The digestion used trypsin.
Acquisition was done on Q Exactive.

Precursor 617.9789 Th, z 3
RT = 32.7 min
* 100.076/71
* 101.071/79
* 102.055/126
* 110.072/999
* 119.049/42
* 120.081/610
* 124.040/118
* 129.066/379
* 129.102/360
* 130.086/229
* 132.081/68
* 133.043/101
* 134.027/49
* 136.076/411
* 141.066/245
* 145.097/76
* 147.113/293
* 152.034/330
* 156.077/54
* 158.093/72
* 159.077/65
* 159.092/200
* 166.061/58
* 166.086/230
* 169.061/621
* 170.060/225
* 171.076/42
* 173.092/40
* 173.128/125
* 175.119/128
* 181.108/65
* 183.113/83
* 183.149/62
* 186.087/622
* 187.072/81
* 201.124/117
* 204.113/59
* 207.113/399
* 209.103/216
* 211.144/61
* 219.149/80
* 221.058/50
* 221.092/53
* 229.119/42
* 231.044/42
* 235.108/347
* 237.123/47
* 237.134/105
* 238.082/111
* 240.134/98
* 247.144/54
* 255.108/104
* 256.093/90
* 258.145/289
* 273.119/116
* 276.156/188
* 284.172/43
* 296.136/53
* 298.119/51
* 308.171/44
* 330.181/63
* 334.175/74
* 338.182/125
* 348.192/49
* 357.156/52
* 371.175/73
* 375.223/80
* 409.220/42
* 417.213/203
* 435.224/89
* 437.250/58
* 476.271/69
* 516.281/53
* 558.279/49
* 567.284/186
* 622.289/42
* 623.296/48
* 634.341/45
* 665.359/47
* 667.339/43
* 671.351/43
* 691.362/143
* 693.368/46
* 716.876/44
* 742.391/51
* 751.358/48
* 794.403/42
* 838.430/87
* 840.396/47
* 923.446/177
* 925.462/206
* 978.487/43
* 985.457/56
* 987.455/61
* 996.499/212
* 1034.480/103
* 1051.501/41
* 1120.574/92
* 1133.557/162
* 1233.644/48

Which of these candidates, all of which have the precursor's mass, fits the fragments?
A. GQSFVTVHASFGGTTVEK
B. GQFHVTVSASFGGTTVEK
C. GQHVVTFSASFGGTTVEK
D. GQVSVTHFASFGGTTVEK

Choice A, GQSFVTVHASFGGTTVEK. Ion matches (b and y): 15 for A, 10 for B, 10 for C and 10 for D.

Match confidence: firm
Peak annotations: 101.071 [imm. Q], 102.055 [imm. E], 110.072 [imm. H], 120.081 [imm. F], 129.102 [y1-H2O], 130.086 [y1-NH3], 141.066 [int. AS-H2O], 147.113 [y1], 158.093 [a2], 159.077 [int. AS], 169.061 [b2-NH3], 173.128 [int. VT-CO], 181.108 [int. HA-CO], 183.113 [int. VT-H2O], 186.087 [b2], 201.124 [int. VT], 207.113 [int. SF-CO], 209.103 [int. HA], 219.149 [int. FV-CO], 229.119 [int. VE], 235.108 [int. SF], 237.134 [int. VH], 247.144 [int. FV], 255.108 [b3-H2O], 256.093 [b3-NH3], 258.145 [y2-H2O], 273.119 [b3], 276.156 [y2], 296.136 [int. HAS], 308.171 [int. VHA], 330.181 [int. FVT-H2O], 334.175 [int. SFV], 338.182 [int. TVH], 348.192 [int. FVT], 375.223 [y3], 409.220 [int. TVHA], 435.224 [int. SFVT], 437.250 [int. VTVH], 476.271 [y4], 558.279 [y11-H2O++], 567.284 [y11++], 634.341 [y6], 667.339 [y13++], 691.362 [y7], 716.876 [y14++], 838.430 [y8], 925.462 [y9], 978.487 [y10-H2O], 996.499 [y10], 1133.557 [y11]